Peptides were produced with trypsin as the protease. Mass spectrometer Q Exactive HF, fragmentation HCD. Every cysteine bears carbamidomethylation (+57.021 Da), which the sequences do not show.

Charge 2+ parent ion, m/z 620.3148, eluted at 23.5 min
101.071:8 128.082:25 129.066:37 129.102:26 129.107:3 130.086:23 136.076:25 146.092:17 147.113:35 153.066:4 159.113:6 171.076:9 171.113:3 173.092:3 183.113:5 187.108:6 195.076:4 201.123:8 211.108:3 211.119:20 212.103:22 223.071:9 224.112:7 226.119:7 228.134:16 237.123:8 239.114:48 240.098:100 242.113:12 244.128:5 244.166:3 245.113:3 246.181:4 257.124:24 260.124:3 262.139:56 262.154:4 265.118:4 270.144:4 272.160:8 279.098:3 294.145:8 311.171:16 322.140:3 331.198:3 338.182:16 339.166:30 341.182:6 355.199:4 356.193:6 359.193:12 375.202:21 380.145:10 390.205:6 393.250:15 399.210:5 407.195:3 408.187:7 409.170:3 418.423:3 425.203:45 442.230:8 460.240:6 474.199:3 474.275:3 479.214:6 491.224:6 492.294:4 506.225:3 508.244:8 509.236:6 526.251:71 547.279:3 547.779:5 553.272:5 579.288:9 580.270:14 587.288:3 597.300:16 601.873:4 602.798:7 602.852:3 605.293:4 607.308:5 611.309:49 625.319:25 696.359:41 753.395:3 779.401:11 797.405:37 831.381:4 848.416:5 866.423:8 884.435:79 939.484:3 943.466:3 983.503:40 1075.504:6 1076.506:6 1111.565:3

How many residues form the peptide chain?
11 residues.

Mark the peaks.
y1+ +K = 147.113 | y2+ +D = 262.139 | y3+ +Y = 425.203 | y4+ +T = 526.251 | y5+ +V = 625.319 | y6+ +A = 696.359 | y7+ +T = 797.405 | y8+ +S = 884.435 | y9+ +V = 983.503 | y10+ +Q = 1111.565 | b2+ +QQ = 257.124 | b3+ +V = 356.193 | y1-H2O+ = 129.102 | y1-NH3+ = 130.086 | y2-H2O+ = 244.128 | y2-NH3+ = 245.113 | y3-H2O+ = 407.195 | y4-H2O+ = 508.244 | y5-H2O+ = 607.308 | y8-H2O+ = 866.423 | y10-H2O++ = 547.279 | b2-H2O+ = 239.114 | b2-NH3+ = 240.098 | b3-H2O+ = 338.182 | b3-NH3+ = 339.166 | b6-H2O+ = 597.300 | b10-H2O+ = 1075.504 | a1+ = 101.071 | precursor-H2O++ = 611.309 | internal-VS-CO = 159.113 | internal-AV = 171.113 | internal-TA = 173.092 | internal-VT-H2O = 183.113 | internal-VS = 187.108 | internal-VT = 201.123 | internal-QV = 228.134 | internal-TY-CO = 237.123 | internal-STA-H2O = 242.113 | internal-STA = 260.124 | internal-TY = 265.118 | internal-TAV = 272.160 | internal-YD = 279.098 | internal-VSTA = 359.193 | internal-TYD = 380.145 | internal-VTYD = 479.214 | Imm-Y = 136.076 | b10-H2O+ 13C = 1076.506

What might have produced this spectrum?
#1 QQVSTAVTYDK | near certain, 99%

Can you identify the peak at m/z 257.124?
m/z 257.124 is assigned as b2+, that is, the first 2 residues (QQ), charge 1+.